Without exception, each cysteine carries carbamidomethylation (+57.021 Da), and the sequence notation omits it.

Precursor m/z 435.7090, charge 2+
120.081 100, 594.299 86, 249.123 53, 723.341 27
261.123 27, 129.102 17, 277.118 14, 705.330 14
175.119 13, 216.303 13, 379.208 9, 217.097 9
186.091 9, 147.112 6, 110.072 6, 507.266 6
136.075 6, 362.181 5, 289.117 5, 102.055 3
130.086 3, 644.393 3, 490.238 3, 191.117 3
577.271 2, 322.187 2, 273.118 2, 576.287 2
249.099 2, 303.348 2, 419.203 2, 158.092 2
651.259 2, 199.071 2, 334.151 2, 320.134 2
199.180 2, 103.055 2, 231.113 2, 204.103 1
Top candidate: FESQGFR, almost certain
Mods: none | Formula: C39H55N11O12 | Monoisotopic mass: 869.4032 Da | Matched intensity: 72% | Bond coverage: 6 of 6 | Precursor neutral mass: 869.403 Da
Matched peaks: Imm-E at 102.06 | Imm-F at 120.08 | y1-NH3+ at 158.09 | y1+ at 175.12 | a2+ at 249.12 | int SQG at 273.12 | b2+ at 277.12 | y2+ at 322.19 | y3+ at 379.21 | y4-NH3+ at 490.24 | y4+ at 507.27 | y5-H2O+ at 576.29 | y5-NH3+ at 577.27 | y5+ at 594.30 | y6-H2O+ at 705.33 | y6+ at 723.34

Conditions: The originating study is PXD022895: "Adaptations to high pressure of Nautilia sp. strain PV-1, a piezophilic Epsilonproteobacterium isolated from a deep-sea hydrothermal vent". The sample was prepared from Nautilia sp. PV-1. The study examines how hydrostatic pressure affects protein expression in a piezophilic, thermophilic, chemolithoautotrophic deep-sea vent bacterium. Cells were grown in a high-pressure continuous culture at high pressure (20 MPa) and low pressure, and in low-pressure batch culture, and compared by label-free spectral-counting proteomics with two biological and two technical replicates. Sample details: strain: PV-1; material: cells; genome: NZ_CP026530. For digestion, trypsin was used. The peptides were measured on Q Exactive HF.